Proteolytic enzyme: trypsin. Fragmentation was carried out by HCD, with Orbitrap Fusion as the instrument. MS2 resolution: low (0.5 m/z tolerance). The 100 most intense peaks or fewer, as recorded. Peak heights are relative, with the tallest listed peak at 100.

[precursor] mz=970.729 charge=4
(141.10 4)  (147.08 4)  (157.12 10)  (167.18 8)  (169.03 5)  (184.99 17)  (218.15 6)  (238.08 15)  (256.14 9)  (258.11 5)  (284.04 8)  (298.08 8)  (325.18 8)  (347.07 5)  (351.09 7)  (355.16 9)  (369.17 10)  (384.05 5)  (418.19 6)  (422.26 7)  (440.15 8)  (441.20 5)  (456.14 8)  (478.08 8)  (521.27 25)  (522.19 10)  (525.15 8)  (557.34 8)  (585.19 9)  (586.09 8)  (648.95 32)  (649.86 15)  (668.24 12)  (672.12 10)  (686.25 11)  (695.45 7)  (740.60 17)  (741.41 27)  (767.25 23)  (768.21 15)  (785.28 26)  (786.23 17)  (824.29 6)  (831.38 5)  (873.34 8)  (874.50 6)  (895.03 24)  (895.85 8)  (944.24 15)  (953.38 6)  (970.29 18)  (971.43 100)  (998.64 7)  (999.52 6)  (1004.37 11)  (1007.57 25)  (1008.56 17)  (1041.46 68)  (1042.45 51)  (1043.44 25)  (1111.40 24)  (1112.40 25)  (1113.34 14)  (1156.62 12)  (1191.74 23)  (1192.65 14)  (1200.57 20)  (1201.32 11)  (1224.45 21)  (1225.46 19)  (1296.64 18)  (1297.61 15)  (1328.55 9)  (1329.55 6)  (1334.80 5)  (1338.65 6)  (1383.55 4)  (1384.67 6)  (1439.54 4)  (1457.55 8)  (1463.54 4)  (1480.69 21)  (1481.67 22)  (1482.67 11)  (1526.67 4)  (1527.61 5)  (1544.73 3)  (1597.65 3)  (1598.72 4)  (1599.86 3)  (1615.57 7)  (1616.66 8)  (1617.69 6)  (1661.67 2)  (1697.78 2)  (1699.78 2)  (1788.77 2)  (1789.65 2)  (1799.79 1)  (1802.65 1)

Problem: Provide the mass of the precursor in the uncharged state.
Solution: The value is 3878.887 Da, the product of (m/z − 1.00728) and 4.

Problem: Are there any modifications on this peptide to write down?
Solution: No modification to report.

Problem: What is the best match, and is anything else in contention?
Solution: PGEATETVPAAEQELHQPQVESAPSPSAPAEGAVVAEAK - confident

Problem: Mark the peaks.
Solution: 147.08 -> y1; 218.15 -> y2; 256.14 -> a3; 284.04 -> b3; 347.07 -> y3; 355.16 -> b4; 418.19 -> y4; 456.14 -> b5; 521.27 -> y11++; 585.19 -> b6; 648.95 -> y14++; 668.24 -> b7-H2O; 686.25 -> b7; 767.25 -> b8-H2O; 768.21 -> b8-H2O M+1; 785.28 -> b8; 786.23 -> b8 M+1; 824.29 -> y25+++; 873.34 -> y9; 874.50 -> y9 M+1; 895.03 -> b17++; 953.38 -> b10; 1007.57 -> b19++; 1041.46 -> y11; 1042.45 -> y11 M+1; 1112.40 -> y12; 1113.34 -> y12 M+1; 1191.74 -> b23-H2O++; 1200.57 -> b23++; 1296.64 -> y14; 1297.61 -> y14 M+1; 1383.55 -> y15; 1384.67 -> b27++; 1480.69 -> y16; 1481.67 -> y16 M+1; 1788.77 -> b17

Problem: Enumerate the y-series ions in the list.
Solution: y1, y2, y3, y4, y9, y11, y12, y14, y15, y16 and y25.

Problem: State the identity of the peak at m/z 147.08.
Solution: The annotation at m/z 147.08 is y1, which stands for the last residue (K), charge 1+.

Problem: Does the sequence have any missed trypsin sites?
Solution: No, none.